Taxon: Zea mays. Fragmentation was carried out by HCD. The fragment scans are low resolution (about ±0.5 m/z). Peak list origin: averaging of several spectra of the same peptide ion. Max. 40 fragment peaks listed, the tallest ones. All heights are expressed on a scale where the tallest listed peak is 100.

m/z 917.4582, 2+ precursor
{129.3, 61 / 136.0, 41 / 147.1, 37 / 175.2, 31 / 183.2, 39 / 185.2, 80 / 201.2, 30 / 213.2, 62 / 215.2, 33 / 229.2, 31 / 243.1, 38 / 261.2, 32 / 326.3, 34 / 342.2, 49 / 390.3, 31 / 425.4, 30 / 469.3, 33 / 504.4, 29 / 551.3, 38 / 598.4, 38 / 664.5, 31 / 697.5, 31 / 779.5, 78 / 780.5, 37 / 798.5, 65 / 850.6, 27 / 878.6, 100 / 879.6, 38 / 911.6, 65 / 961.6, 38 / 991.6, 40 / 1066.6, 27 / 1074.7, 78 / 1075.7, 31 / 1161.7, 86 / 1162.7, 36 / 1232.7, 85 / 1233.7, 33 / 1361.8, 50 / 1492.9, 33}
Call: LVEMEASYLTVEFFR - high, 99%
Modified residues: none
Calculated monoisotopic mass: 1832.9019 Da
Intensity explained: 51%
Ion assignments:
1161.7 y_9
1232.7 y_10
185.2 a_2
1074.7 y_8
911.6 y_7
798.5 y_6
213.2 b_2
1361.8 y_11
342.2 b_3
136.0 imm Y
598.4 y_4
1162.7 y_9 13C
469.3 y_3
1233.7 y_10 13C
1492.9 y_12
175.2 y_1
697.5 y_5
1075.7 y_8 13C